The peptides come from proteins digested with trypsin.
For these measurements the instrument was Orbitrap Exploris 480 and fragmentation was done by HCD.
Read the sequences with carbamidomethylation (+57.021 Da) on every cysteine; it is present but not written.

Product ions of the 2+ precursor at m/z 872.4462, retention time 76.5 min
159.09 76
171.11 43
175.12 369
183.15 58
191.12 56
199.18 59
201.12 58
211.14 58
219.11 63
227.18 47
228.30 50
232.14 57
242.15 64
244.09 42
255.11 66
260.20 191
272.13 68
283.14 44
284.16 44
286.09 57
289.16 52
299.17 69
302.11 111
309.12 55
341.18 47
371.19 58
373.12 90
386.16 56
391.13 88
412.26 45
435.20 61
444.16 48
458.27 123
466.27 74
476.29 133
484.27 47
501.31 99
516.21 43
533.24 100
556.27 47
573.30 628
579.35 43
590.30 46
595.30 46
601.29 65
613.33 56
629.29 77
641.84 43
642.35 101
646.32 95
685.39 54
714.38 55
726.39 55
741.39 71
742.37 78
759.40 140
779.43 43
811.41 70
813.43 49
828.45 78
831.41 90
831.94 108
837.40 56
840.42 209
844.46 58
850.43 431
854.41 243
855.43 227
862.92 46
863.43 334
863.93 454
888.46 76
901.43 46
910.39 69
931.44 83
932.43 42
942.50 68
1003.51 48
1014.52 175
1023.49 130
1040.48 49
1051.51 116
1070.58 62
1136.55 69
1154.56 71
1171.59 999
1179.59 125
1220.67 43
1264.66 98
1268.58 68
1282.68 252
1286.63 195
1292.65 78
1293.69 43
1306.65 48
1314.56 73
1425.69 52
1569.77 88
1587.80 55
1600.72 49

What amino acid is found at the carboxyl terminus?
Arginine [R].

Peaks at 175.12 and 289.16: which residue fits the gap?
gap=114.04; residue=asparagine (N); residue mass=114.04

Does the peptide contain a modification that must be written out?
No, nothing to report.

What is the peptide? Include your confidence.
TSLRDPAFYQLYNR 0.99

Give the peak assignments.
- 1171.59: y9
- 573.30: b5
- 863.93: p-NH3++
- 175.12: y1
- 863.43: p-H2O++
- 1286.63: y10
- 1179.59: b10
- 458.27: b4
- 1051.51: b9
- 1264.66: a11
- 1569.77: b13
- 1292.65: b11
- 888.46: b8
- 741.39: b7
- 1154.56: y9-NH3
- 1268.58: y10-H2O
- 272.13: y2-NH3
- 242.15: internal QL
- 219.11: internal AF
- 435.20: y3-NH3
- 201.12: internal SL
- 371.19: b7++
- 191.12: internal AF-CO
- 1425.69: y11-NH3
- 289.16: y2
- 1003.51: y7
- 556.27: b5-NH3
- 590.30: b10++
- 284.16: b3-H2O